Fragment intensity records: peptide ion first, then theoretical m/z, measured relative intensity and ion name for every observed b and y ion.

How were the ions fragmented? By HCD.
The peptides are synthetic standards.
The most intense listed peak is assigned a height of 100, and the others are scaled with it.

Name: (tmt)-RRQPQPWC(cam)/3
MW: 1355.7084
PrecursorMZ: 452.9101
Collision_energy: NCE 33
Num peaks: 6
179.048 100 y1
365.128 12 y2
448.275 66 b5++
462.181 13 y3
496.801 34 b6++
589.841 47 b7++

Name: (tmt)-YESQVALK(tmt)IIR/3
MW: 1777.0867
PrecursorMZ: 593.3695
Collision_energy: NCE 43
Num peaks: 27
175.119 100 y1
288.203 15 y2
379.776 4 y4++
393.234 31 b1
401.287 15 y3
436.318 6 y5++
471.837 7 y6++
521.371 6 y7++
522.276 46 b2
585.400 6 y8++
609.308 31 b3
628.916 19 y9++
689.411 44 b8++
693.438 13 y10++
737.367 65 b4
745.953 9 b9++
758.545 7 y4
802.495 11 b10++
836.435 22 b5
871.629 9 y5
907.472 24 b6
942.666 15 y6
1020.556 9 b7
1041.735 9 y7
1169.793 4 y8
1256.825 4 y9
1385.868 4 y10

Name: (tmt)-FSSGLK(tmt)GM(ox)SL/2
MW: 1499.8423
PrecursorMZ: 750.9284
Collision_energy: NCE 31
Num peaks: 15
377.239 83 b1
464.271 49 b2
539.837 100 b6++
551.303 29 b3
562.813 7 y9++
568.347 29 b7++
608.324 12 b4
641.865 59 b8++
685.381 52 b9++
721.408 33 b5
780.449 15 y5
950.554 20 y7
1037.586 17 y8
1124.618 34 y9
1282.723 64 b8

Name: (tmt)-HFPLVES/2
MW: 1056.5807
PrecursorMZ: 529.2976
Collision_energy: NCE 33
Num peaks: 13
106.050 7 y1
235.092 5 y2
334.161 2 y3
362.721 94 b4++
367.229 26 b1
412.255 13 b5++
476.776 5 b6++
514.298 100 b2
544.298 2 y5
611.350 4 b3
724.434 56 b4
823.503 18 b5
952.545 1 b6

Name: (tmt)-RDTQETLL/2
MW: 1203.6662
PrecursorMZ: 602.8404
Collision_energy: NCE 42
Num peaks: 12
132.102 15 y1
245.186 18 y2
365.706 29 b4++
386.271 17 b1
430.227 100 b5++
480.751 60 b6++
501.298 17 b2
537.293 8 b7++
603.335 29 y5
730.405 11 b4
859.447 26 b5
960.495 14 b6